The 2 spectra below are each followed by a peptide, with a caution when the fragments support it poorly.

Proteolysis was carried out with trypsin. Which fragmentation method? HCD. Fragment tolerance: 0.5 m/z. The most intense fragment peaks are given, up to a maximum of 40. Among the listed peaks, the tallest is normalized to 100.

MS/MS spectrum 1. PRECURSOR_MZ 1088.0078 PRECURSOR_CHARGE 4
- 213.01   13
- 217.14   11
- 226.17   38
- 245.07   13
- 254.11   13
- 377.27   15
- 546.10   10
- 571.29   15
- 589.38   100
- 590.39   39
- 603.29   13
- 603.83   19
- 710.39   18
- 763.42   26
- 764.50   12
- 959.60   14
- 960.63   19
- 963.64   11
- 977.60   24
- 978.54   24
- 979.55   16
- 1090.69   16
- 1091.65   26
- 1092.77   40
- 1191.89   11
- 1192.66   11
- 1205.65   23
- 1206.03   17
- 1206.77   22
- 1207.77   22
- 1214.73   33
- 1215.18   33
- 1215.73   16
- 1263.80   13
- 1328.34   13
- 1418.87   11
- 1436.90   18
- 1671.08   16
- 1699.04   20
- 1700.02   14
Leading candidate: RPC(cam)FSDLTLDETYVPKPFDGESFTFHADIC(cam)TLPDTEK
Certainty: 0.90
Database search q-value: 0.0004 | Precursor neutral mass: 4348.002 Da | Residues whose order the peaks leave open: R1-P2, C3-F4, S5-D6, L7-T8, E11-I29, C30-L32, P33-D34, T35-K37
Matched peaks: {"a2": 226.17, "b2": 254.11, "y3": 377.27, "b9²⁺": 546.10, "y5-H2O": 571.29, "y5": 589.38, "y5 isotope": 590.39, "b10²⁺": 603.29, "b6": 763.42, "b6 isotope": 764.50, "b8-H2O": 959.60, "y8": 963.64, "b8": 977.60, "b9": 1090.69, "b10": 1205.65, "y33³⁺": 1263.80}

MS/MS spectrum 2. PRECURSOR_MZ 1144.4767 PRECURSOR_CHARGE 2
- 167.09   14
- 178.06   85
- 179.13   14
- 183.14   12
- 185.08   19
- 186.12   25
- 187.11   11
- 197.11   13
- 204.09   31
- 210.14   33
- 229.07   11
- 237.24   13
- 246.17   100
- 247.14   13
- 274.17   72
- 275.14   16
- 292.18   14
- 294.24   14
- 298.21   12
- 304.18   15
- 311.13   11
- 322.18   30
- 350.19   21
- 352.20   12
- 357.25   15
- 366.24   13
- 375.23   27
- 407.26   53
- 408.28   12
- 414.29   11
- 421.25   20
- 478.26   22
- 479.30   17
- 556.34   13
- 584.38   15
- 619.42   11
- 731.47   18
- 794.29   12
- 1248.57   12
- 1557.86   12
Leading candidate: C(cam)LTTDEYDGHTTYPSHVYE
Certainty: 0.60
Precursor neutral mass: 2286.939 Da
Matched peaks: {"a2": 246.17, "b2": 274.17, "y2": 311.13, "b3-H2O": 357.25, "b3": 375.23, "y6": 731.47, "b13": 1557.86}